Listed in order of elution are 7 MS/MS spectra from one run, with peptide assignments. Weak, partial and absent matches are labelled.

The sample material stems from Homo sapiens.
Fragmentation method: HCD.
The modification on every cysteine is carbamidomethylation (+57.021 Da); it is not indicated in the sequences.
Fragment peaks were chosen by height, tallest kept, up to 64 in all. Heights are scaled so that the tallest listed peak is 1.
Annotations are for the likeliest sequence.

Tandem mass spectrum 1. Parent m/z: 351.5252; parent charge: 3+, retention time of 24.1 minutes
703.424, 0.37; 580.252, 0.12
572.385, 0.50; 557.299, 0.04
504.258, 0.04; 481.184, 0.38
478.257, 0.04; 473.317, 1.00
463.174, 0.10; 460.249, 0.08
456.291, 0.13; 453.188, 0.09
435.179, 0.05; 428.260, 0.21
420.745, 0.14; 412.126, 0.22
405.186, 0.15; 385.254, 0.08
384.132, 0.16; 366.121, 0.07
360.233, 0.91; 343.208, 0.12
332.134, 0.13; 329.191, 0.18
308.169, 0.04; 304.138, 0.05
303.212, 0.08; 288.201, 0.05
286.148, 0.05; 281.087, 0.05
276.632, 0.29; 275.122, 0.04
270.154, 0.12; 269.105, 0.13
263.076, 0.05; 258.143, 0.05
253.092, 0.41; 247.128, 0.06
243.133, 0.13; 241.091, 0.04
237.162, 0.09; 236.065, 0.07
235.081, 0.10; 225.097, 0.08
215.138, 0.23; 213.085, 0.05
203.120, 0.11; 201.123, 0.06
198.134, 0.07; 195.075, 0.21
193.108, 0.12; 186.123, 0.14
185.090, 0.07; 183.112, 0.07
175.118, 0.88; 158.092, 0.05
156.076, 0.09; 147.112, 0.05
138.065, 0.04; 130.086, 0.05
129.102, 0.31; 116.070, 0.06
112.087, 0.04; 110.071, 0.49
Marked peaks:
mz,ion
110.071,immonium H
112.087,immonium R-NH3
158.092,y1-NH3
175.118,y1
185.090,a2
186.123,int(GK)
195.075,b2-H2O
213.085,b2
225.097,int(DH-CO)
237.162,y4++
253.092,int(DH)
269.105,int(HM)
303.212,y2
332.134,b3-H2O
343.208,y3-NH3
360.233,y3
384.132,int(DHM)
420.745,y7++
453.188,a4
456.291,y4-NH3
463.174,b4-H2O
473.317,y4
478.257,y8++
481.184,b4
572.385,y5
580.252,b5
703.424,y6
Sequence: PDHMVLGKR
Conf.: confident
Calculated mass: 1051.5597 Da; Protein match: Isoleucine--tRNA ligase, cytoplasmic (IARS1, P41252); Location: 896-904; Organism: Homo sapiens; Measured neutral mass: 1051.554 Da; Order not fixed by the main ion series: none

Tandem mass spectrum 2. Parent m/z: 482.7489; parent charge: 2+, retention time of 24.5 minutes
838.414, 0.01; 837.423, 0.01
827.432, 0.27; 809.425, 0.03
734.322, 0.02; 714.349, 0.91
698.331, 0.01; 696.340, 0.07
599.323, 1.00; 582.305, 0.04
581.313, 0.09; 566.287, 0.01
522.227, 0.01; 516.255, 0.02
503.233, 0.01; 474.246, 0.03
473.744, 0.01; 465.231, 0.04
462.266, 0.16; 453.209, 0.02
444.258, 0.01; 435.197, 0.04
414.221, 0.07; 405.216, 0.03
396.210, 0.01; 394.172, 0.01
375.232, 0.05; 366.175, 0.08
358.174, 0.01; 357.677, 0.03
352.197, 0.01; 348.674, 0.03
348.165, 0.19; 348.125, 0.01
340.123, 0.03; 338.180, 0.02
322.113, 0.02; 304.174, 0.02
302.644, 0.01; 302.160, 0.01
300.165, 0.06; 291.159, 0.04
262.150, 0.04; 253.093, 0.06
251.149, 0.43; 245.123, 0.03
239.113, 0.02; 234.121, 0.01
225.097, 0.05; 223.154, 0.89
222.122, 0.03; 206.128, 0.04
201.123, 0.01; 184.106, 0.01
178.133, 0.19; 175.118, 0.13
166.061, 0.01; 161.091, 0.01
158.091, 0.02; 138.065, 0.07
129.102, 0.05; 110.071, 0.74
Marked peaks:
mz,ion
110.071,immonium H
158.091,y1-NH3
175.118,y1
201.123,int(SL)
223.154,a2
225.097,int(HS)
245.123,y2-NH3
251.149,b2
253.093,int(DH)
262.150,y2
291.159,y5-H2O++
300.165,y5++
322.113,int(DHS-H2O)
338.180,a3
340.123,int(DHS)
348.165,b3-H2O
348.674,y6-H2O++
357.677,y6++
366.175,b3
375.232,y3
405.216,y7-H2O++
414.221,y7++
444.258,y4-H2O
453.209,int(IDHS)
462.266,y4
473.744,precursor-H2O++
503.233,b4
581.313,y5-H2O
599.323,y5
696.340,y6-H2O
714.349,y6
809.425,y7-H2O
827.432,y7
Sequence: HIDHSLSR
Conf.: confident
Calculated mass: 963.4886 Da; Protein match: Methionine--tRNA ligase, cytoplasmic (MARS1, P56192); Location: 123-130; Organism: Homo sapiens; Measured neutral mass: 963.483 Da; Order not fixed by the main ion series: none

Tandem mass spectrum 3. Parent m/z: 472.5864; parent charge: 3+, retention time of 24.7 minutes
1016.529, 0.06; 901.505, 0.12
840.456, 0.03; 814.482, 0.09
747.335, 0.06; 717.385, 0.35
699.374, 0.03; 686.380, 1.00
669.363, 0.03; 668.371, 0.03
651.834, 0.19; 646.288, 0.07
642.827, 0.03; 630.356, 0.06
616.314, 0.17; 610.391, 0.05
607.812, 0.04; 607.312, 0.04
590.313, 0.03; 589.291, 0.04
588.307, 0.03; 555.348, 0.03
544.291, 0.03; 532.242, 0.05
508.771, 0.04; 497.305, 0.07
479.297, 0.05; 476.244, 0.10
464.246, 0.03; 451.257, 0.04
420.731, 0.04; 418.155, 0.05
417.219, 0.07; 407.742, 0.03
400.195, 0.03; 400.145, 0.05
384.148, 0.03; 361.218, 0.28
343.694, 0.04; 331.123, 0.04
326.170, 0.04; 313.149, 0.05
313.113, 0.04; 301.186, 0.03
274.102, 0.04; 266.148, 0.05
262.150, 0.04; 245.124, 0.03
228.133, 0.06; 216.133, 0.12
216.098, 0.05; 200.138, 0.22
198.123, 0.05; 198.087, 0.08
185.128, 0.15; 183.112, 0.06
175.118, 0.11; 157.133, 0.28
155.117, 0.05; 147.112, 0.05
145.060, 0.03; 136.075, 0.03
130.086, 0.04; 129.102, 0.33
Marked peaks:
mz,ion
145.060,int(GS)
157.133,a2
175.118,y1
185.128,b2
198.087,int(AGS-H2O)
198.123,int(SK-H2O)
216.098,int(AGS)
216.133,int(SK)
245.124,y2-NH3
262.150,y2
274.102,int(SAD)
326.170,int(PID)
331.123,int(GSAD)
343.694,y6++
361.218,y3
407.742,y7++
451.257,y8++
476.244,y4
508.771,y9++
544.291,y10++
607.312,y12-H2O++
607.812,y12-H2O++ iso1
616.314,y12++
642.827,y13-H2O++
651.834,y13++
668.371,y6-H2O
686.380,y6
814.482,y7
901.505,y8
1016.529,y9
Sequence: IAGSADSKPIDVSR
Conf.: confident
Calculated mass: 1414.7416 Da; Protein match: Aminoacyl tRNA synthase complex-interacting multifunctional protein 1 (AIMP1, Q12904); Location: 141-154; Organism: Homo sapiens; Measured neutral mass: 1414.737 Da; Order not fixed by the main ion series: G3-S4, P9-I10

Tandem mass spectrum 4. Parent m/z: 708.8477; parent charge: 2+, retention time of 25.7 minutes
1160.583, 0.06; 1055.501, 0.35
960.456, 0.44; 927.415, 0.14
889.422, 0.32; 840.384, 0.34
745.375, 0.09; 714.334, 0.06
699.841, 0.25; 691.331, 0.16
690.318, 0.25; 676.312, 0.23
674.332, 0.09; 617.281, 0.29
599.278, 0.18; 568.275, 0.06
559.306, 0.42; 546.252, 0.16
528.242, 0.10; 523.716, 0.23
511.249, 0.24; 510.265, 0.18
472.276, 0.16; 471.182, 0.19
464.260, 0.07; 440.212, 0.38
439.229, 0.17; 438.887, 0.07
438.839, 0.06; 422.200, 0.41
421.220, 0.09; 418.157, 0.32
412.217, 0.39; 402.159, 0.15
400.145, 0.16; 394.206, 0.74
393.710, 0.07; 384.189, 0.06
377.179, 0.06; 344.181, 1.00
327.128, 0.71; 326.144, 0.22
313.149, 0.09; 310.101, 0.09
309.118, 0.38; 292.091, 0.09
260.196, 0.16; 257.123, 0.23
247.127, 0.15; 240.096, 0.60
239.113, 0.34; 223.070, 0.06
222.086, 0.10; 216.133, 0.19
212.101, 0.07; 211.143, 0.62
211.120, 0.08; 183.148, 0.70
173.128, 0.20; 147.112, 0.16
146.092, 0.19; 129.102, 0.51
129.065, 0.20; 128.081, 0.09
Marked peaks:
mz,ion
129.065,int(AG)
183.148,int(PI-CO)
211.143,int(PI)
216.133,int(SK)
239.113,b2-H2O
240.096,b2-NH3
247.127,y2
257.123,b2
326.144,b3-H2O
327.128,b3-NH3
344.181,y3
439.229,b4-H2O
440.212,b4-NH3
472.276,y4
510.265,b5-H2O
511.249,b5-NH3
559.306,y5
568.275,b6-NH3
674.332,y6
699.841,precursor-H2O++
745.375,y7
840.384,b9-H2O
889.422,y9
927.415,b10-H2O
960.456,y10
1055.501,b11-H2O
1160.583,y12
Sequence: QQSIAGSADSKPID
Conf.: confident
Calculated mass: 1415.6892 Da; Protein match: Aminoacyl tRNA synthase complex-interacting multifunctional protein 1 (AIMP1, Q12904); Location: 138-151; Organism: Homo sapiens; Measured neutral mass: 1415.681 Da; Order not fixed by the main ion series: S3-I4, G6-S7, I13-D14

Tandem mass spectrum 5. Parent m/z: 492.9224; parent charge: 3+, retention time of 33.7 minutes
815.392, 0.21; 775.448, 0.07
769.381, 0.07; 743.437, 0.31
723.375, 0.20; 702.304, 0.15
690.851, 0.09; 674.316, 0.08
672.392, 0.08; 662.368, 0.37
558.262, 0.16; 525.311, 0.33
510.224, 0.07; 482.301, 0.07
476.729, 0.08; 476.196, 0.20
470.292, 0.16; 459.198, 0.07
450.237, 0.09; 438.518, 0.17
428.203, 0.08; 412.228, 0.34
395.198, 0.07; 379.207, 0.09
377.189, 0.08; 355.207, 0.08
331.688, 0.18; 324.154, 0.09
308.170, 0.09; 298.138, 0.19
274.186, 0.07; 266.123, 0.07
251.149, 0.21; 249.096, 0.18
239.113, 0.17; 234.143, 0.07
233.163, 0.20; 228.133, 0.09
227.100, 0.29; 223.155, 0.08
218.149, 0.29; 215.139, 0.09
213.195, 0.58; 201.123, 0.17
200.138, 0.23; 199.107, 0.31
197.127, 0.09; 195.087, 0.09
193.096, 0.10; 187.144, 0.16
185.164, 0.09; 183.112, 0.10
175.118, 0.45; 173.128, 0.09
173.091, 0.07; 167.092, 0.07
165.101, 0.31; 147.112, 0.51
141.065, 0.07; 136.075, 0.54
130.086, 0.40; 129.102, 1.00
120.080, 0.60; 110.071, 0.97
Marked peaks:
mz,ion
110.071,immonium H
129.102,y1-H2O
130.086,y1-NH3
136.075,immonium Y
147.112,y1
200.138,y2-H2O
201.123,y2-NH3
218.149,y2
266.123,int(GHA)
298.138,int(PEA)
308.170,int(HIG)
324.154,b3
331.688,y6++
355.207,y3
379.207,int(IGHA)
412.228,y4
476.729,b9++
525.311,y5
662.368,y6
674.316,a7
702.304,b7
775.448,y7
815.392,b8
Sequence: PPEASGYLHIGHAK
Conf.: confident
Calculated mass: 1475.7521 Da; Protein match: Bifunctional glutamate/proline--tRNA ligase (EPRS1, P07814); Location: 203-216; Organism: Homo sapiens; Measured neutral mass: 1475.745 Da; Order not fixed by the main ion series: P1-E3, A4-Y7

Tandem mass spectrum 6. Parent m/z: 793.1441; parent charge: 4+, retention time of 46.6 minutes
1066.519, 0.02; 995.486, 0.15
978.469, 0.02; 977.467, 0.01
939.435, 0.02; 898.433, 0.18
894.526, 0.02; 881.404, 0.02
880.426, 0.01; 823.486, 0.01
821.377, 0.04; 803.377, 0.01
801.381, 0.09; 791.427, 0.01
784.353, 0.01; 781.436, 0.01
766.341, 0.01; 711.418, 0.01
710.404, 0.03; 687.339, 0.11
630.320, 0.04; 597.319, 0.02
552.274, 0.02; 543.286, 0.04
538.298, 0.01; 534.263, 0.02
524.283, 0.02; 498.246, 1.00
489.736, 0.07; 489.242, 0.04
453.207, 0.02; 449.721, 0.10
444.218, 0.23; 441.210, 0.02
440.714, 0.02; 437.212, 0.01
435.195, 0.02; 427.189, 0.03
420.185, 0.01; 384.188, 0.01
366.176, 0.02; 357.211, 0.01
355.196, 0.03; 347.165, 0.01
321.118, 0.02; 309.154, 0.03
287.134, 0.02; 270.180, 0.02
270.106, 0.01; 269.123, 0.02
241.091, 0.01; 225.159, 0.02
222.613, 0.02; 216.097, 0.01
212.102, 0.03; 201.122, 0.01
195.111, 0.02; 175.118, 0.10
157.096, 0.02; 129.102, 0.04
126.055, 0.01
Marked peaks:
mz,ion
175.118,y1
195.111,int(PP)
201.122,int(LS)
212.102,int(PN)
216.097,int(SQ)
222.613,y4++
269.123,int(PNG)
270.106,int(PGD)
287.134,int(SQA)
309.154,int(PPN)
347.165,y3
355.196,int(PEK)
366.176,int(PPNG)
427.189,y4-NH3
440.714,y9-H2O++
441.210,y9-NH3++
444.218,y4
449.721,y9++
453.207,int(PPNGS)
489.242,y10-H2O++
489.736,y10-NH3++
498.246,y10++
543.286,y5
552.274,int(PPNGSV)
597.319,int(PEKIE)
630.320,y6
687.339,y7
710.404,int(PEKIEI)
784.353,y8-NH3
801.381,y8
880.426,y9-H2O
881.404,y9-NH3
898.433,y9
939.435,b17++
977.467,y10-H2O
995.486,y10
1066.519,y11
Sequence: VLSQAM(+15.99)VMCASSPEKIEILAPPNGSVPGDR
Conf.: possible
Not ruled out: VLSQAMVM(+15.99)CASSPEKIEILAPPNGSVPGDR [possible]
Too few site-determining ions to place the modification firmly.
Protein match: Aminoacyl tRNA synthase complex-interacting multifunctional protein 1 (AIMP1, Q12904); Location: 221-250; Organism: Homo sapiens; Measured neutral mass: 3168.547 Da

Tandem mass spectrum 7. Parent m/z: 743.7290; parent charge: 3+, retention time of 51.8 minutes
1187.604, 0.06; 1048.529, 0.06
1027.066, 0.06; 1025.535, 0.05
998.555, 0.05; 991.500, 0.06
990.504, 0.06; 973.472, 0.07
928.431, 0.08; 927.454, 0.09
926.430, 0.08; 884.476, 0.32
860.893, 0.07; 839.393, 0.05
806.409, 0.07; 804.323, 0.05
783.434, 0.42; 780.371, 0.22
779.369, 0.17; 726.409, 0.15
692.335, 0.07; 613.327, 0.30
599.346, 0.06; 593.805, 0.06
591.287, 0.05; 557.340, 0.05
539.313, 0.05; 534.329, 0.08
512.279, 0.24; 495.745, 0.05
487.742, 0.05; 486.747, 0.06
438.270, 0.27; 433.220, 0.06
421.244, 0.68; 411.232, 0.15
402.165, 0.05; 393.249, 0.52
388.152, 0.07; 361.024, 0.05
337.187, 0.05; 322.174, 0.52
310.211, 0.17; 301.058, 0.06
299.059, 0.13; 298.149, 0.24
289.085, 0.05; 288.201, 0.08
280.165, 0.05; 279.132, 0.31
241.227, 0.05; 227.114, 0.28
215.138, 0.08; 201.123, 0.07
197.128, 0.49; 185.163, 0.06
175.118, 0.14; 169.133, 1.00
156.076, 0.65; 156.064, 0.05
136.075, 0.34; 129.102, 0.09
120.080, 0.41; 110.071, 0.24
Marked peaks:
mz,ion
110.071,immonium H
156.076,y1
197.128,a2
201.123,int(SL)
215.138,int(LT)
227.114,y2
298.149,y3
310.211,int(IPV)
322.174,b3
393.249,a4
411.232,y4
421.244,b4
438.270,int(PVLQ)
512.279,y5
534.329,b5
539.313,int(PVLQT)
613.327,y6
726.409,y7
783.434,y8
884.476,y9
1048.529,b10
Sequence: (-17.03)-QIPVLQTNNGPSLTGLTTIAAH
Conf.: confident
Calculated mass: 2228.1801 Da; Protein match: Eukaryotic translation elongation factor 1 epsilon-1 (EEF1E1, O43324); Location: 29-50; Organism: Homo sapiens; Measured neutral mass: 2228.165 Da; Order not fixed by the main ion series: Q1-P3, Q6-G10, P11-L13